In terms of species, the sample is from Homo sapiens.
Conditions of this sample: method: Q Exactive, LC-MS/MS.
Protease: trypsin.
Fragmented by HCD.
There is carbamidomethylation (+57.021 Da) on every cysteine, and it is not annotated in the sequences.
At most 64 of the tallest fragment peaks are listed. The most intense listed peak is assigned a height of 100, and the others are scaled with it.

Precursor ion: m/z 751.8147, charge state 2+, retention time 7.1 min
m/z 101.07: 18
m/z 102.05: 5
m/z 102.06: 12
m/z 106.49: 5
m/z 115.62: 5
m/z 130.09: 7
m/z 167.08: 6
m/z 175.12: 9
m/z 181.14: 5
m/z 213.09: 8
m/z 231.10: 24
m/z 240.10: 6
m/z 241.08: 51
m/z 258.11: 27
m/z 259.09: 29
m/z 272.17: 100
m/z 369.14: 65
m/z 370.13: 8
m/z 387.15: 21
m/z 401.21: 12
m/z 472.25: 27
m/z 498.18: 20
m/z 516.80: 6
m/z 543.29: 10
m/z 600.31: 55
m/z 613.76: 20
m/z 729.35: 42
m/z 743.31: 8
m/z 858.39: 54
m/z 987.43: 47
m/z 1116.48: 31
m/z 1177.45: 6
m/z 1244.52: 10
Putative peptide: EEQEEEEGAAEPR
Probability correct: 99%
PTMs: none; Chemical formula: C59H91N17O29; Theoretical neutral mass: 1501.6169 Da; Error: -1.3 ppm; Backbone bonds with an ion: 11 of 12; Organism: Homo sapiens; Precursor neutral mass: 1501.615 Da
Assigned peaks: 175.12 = y1, 272.17 = y2, 401.21 = y3, 472.25 = y4, 543.29 = y5, 600.31 = y6, 729.35 = y7, 858.39 = y8, 987.43 = y9, 1116.48 = y10, 1244.52 = y11, 259.09 = b2, 387.15 = b3, 613.76 = y11-H2O(2+), 241.08 = b2-H2O, 369.14 = b3-H2O, 370.13 = b3-NH3, 498.18 = b4-H2O, 102.06 = a1, 231.10 = a2, 743.31 = parent-NH3(2+), 240.10 = internal EQ-H2O, 258.11 = internal EQ, 101.07 = immonium Q